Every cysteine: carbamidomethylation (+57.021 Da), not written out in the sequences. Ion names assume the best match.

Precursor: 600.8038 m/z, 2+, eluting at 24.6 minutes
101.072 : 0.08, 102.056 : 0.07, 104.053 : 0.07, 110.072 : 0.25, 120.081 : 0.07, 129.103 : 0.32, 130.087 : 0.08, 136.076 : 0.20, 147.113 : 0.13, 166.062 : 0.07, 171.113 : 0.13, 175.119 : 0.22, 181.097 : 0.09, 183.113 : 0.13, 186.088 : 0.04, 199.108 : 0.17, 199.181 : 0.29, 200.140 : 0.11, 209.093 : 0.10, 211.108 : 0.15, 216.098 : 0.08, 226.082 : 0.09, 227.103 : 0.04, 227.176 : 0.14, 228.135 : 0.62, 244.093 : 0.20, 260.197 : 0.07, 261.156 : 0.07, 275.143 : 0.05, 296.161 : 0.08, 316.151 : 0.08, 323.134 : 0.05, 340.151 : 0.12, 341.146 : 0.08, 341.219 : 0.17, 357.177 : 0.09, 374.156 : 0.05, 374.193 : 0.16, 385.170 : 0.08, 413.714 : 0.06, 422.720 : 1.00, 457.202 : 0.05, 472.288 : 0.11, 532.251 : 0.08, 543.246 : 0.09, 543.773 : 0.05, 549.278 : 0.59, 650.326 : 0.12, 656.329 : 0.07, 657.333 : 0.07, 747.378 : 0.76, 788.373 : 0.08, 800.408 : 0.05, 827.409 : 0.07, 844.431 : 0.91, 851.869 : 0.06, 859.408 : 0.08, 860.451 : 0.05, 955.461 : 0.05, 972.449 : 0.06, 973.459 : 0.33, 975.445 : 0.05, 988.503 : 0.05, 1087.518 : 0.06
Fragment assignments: y(1) = 175.119, y(4) = 549.278, y(5) = 650.326, y(6) = 747.378, y(6)(2+) = 374.193, y(7) = 844.431, y(7)(2+) = 422.720, y(9) = 1087.518, b(2) = 228.135, b(3) = 357.177, y(4)-17 = 532.251, y(7)-17 = 827.409, y(7)-18(2+) = 413.714, y(8)-18 = 955.461, b(2)-17 = 211.108, b(3)-17 = 340.151, a(2) = 200.140, internal PT-28 = 171.113, internal PT-18 = 181.097, internal PT = 199.108, internal EP-18 = 209.093, internal NE-28 = 216.098, internal NE-18 = 226.082, internal EP = 227.103, internal NE = 244.093, internal PPT = 296.161, internal NEP-18 = 323.134, internal NEP = 341.146, imm E = 102.056, imm Y = 136.076
Assignment: INEPPTPYNR (high, 99%)
Modifications: none
Elemental formula: C53H81N15O17
Matched intensity: 65%
Backbone bonds with an ion: 7 of 9
Protein match: Protein phosphatase inhibitor 2-like (LOC116294811, A0A6P8I0D8)
Location: 61-70
Order not shown by the fragments: P7-N9
Probably co-isolated: IINAMLHACR [z=2] - b(2) = 227.176, b(3) = 341.219, y(4) = 543.246, y(5) = 656.329, y(8) = 972.449

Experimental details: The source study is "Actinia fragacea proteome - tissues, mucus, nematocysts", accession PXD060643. Taxon: Actinia fragacea. The sample: extract: SDT buffer protein extract, trypsin digest. The enzyme used for digestion was trypsin. The fragmentation method was HCD, and the measurements were made on Q Exactive HF.